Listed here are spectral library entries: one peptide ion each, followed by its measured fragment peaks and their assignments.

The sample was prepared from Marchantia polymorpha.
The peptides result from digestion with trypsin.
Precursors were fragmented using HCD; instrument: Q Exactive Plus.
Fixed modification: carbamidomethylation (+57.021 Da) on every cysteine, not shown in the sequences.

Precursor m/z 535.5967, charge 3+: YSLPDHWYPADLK
[136.075, 100] = immonium Y,
[260.196, 33] = y_2+,
[621.299, 28] = y_10++,
[223.107, 20] = a_2+,
[543.312, 20] = y_5+,
[147.112, 19] = y_1+,
[129.102, 14] = y_1-H2O+,
[251.102, 13] = b_2+,
[515.259, 12] = y_8++,
[706.375, 11] = y_6+,
[110.071, 11] = immonium H,
[284.123, 10] = internal-PAD,
[350.145, 10] = internal-PDH,
[173.128, 9] = internal-SL-CO,
[892.452, 9] = y_7+,
[699.285, 8] = internal-PDHWY,
[299.061, 8],
[130.086, 8] = y_1-NH3+,
[677.841, 7] = y_11++,
[721.356, 7] = y_12++,
[178.086, 7],
[982.403, 7],
[119.049, 7],
[612.294, 6] = y_10-H2O++,
[159.091, 6] = immonium W,
[233.091, 6] = b_2-H2O+,
[1095.485, 5],
[201.123, 4] = internal-SL,
[120.081, 4],
[242.186, 4] = y_2-H2O+,
[1182.512, 3],
[147.044, 3],
[572.773, 3] = y_9++,
[375.223, 3] = y_3+,
[346.175, 3] = b_3-H2O+,
[899.402, 3] = b_7+,
[415.034, 3],
[397.207, 3] = internal-PADL,
[1029.518, 3] = y_8+,
[1241.589, 3] = y_10+,
[130.065, 3],
[322.152, 2],
[324.145, 2] = internal-HW,
[671.292, 2],
[253.091, 2] = internal-DH,
[213.086, 2] = internal-PD,
[508.229, 2],
[770.322, 2],
[812.364, 2],
[577.765, 2],
[491.705, 2],
[195.076, 2],
[649.308, 2],
[736.341, 2],
[175.119, 2],
[1144.541, 2] = y_9+,
[447.186, 2] = internal-YPAD,
[167.055, 2],
[712.356, 1] = y_12-H2O++,
[169.096, 1] = internal-PA,
[369.212, 1],
[463.227, 1] = internal-LPDH,
[446.260, 1] = y_4+,
[487.207, 1] = internal-HWY
Assignment confidence: high

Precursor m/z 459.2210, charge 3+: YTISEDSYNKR
[136.075, 100] = immonium Y,
[585.370, 38],
[499.729, 37] = y_8++,
[998.451, 35] = y_8+,
[187.144, 32] = internal-TI-CO,
[192.101, 27],
[237.122, 20] = a_2+,
[129.102, 18],
[782.378, 18] = y_6+,
[602.321, 17],
[556.271, 15] = y_9++,
[667.351, 12] = y_5+,
[589.780, 11],
[175.118, 11] = y_1+,
[293.189, 11],
[533.238, 11],
[354.181, 11],
[911.418, 11] = y_7+,
[601.318, 11],
[145.097, 11],
[223.134, 10],
[456.214, 9] = y_7++,
[239.094, 9],
[692.304, 9],
[529.242, 9],
[298.153, 8],
[189.087, 8] = internal-SE-CO,
[265.117, 8] = b_2+,
[217.082, 8] = internal-SE,
[119.049, 7],
[215.138, 7] = internal-TI,
[159.091, 7],
[260.196, 7],
[299.060, 7],
[110.071, 6],
[457.277, 6],
[100.076, 6],
[225.042, 6],
[606.794, 6] = y_10++,
[391.691, 6] = y_6++,
[155.081, 6],
[180.101, 6],
[120.081, 6],
[417.256, 6] = y_3+,
[167.055, 5],
[201.122, 5] = internal-IS,
[147.113, 5],
[553.923, 5],
[334.179, 5] = y_5++,
[295.103, 5],
[197.128, 5] = internal-TI-H2O,
[101.071, 5],
[658.306, 5],
[173.128, 5] = internal-IS-CO,
[447.207, 5] = y_7-H2O++,
[170.060, 5],
[173.092, 4],
[342.129, 4],
[247.107, 4] = b_2-H2O+,
[628.307, 4],
[488.318, 4],
[580.319, 4] = y_4+,
[490.723, 4] = y_8-H2O++,
[439.265, 3]
Assignment confidence: high

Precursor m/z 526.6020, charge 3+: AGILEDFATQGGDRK
[668.828, 100] = y_12++,
[185.071, 88],
[120.081, 83] = immonium F,
[612.285, 80] = y_11++,
[532.285, 66] = y_5+,
[242.149, 65] = b_3+,
[761.388, 61] = y_7+,
[832.424, 50] = y_8+,
[660.340, 48] = y_6+,
[547.764, 46] = y_10++,
[159.091, 43],
[490.250, 43] = y_9++,
[215.139, 41] = internal-LE-CO,
[130.065, 39],
[219.149, 38],
[143.118, 38] = internal-GI-CO,
[331.176, 33],
[227.102, 33],
[1094.519, 33] = y_10+,
[147.112, 32] = y_1+,
[358.160, 32] = internal-LED,
[199.180, 31],
[243.133, 30] = internal-LE,
[244.165, 30],
[303.212, 28] = y_2+,
[129.102, 28] = y_1-H2O+,
[136.075, 27],
[603.279, 25] = y_11-H2O++,
[110.071, 25],
[257.092, 24],
[101.071, 22] = a_2+,
[102.055, 21] = immonium E,
[152.070, 19],
[129.065, 18] = b_2+,
[979.490, 16] = y_9+,
[245.076, 16] = internal-ED,
[171.113, 16] = internal-GI,
[201.123, 15],
[132.080, 15],
[199.108, 15],
[399.150, 15],
[175.118, 14],
[130.086, 14] = y_1-NH3+,
[274.118, 14],
[235.104, 14],
[753.875, 13] = y_14++,
[1223.559, 13] = y_11+,
[392.146, 13] = internal-EDF,
[173.128, 12],
[404.192, 12],
[197.127, 12],
[263.101, 12] = internal-DF,
[374.134, 11] = internal-EDF-H2O,
[416.717, 11] = y_8++,
[156.080, 11],
[652.814, 11],
[953.520, 11],
[643.311, 10] = y_6-NH3+,
[170.059, 10],
[340.186, 10],
[435.546, 10],
[219.114, 10] = internal-FA,
[477.232, 10],
[157.096, 10]
Assignment confidence: high

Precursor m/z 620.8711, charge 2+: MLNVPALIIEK
[783.495, 100] = y_7+,
[217.136, 73] = a_2+,
[359.173, 63] = b_3+,
[120.081, 49],
[245.131, 32] = b_2+,
[996.608, 30] = y_9+,
[395.264, 24] = internal-PALI,
[104.053, 24] = immonium M,
[186.123, 21] = internal-NV-CO,
[282.180, 17] = internal-PAL,
[159.091, 15],
[228.134, 14] = internal-LN,
[172.115, 13],
[361.230, 13],
[147.112, 13] = y_1+,
[430.247, 13] = a_4+,
[389.238, 12] = y_3+,
[136.075, 12],
[247.144, 12],
[129.102, 12] = y_1-H2O+,
[508.349, 11] = internal-PALII,
[183.148, 11],
[260.196, 10],
[181.097, 9],
[966.485, 9],
[766.406, 9],
[406.213, 9],
[175.119, 9],
[169.096, 8] = internal-PA,
[360.226, 8],
[130.065, 8],
[882.566, 7] = y_8+,
[637.397, 7],
[997.598, 7],
[100.076, 7],
[257.128, 7],
[392.252, 7] = y_7++,
[563.830, 7],
[374.282, 7],
[101.072, 6],
[102.055, 6] = immonium E,
[458.245, 6] = b_4+,
[275.138, 6],
[367.269, 6],
[211.143, 6],
[895.449, 6],
[327.201, 6] = internal-LNV,
[608.374, 5],
[373.280, 5],
[641.829, 5],
[258.144, 5] = y_2-H2O+,
[201.138, 5],
[214.118, 5] = internal-NV,
[502.323, 5] = y_4+,
[409.207, 5],
[499.248, 5],
[591.809, 4],
[229.133, 4],
[310.139, 4],
[153.102, 4],
[660.328, 4],
[532.274, 4],
[141.102, 4] = internal-PA-CO,
[292.128, 4]
Assignment confidence: high